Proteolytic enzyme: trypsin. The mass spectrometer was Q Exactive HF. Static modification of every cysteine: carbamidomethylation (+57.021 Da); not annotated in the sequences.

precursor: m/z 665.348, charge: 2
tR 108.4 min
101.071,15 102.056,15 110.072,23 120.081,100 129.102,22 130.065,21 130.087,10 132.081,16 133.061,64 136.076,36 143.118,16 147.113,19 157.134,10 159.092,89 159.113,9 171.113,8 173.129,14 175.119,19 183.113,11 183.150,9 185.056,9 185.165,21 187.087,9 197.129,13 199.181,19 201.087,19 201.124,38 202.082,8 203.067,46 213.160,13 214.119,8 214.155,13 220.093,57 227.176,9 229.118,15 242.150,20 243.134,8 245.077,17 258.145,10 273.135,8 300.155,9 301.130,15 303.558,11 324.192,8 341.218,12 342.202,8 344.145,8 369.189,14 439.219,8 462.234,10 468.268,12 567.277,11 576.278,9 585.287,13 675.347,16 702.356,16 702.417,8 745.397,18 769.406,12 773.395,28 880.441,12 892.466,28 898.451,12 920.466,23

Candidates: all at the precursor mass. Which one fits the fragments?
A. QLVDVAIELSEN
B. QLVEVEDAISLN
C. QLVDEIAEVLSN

C fits best.

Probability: 99%
Peak assignments:
- a1, 101.07
- imm(E), 102.06
- y1, 133.06
- y2-H2O, 202.08
- y2-NH3, 203.07
- a2, 214.16
- y2, 220.09
- b2, 242.15
- internal AEV, 300.16
- b3-NH3, 324.19
- b3, 341.22
- internal EVL, 342.20
- internal VDE, 344.15
- b4-NH3, 439.22
- b5-H2O, 567.28
- b5, 585.29
- b7, 769.41
- b8-H2O, 880.44
- b8, 898.45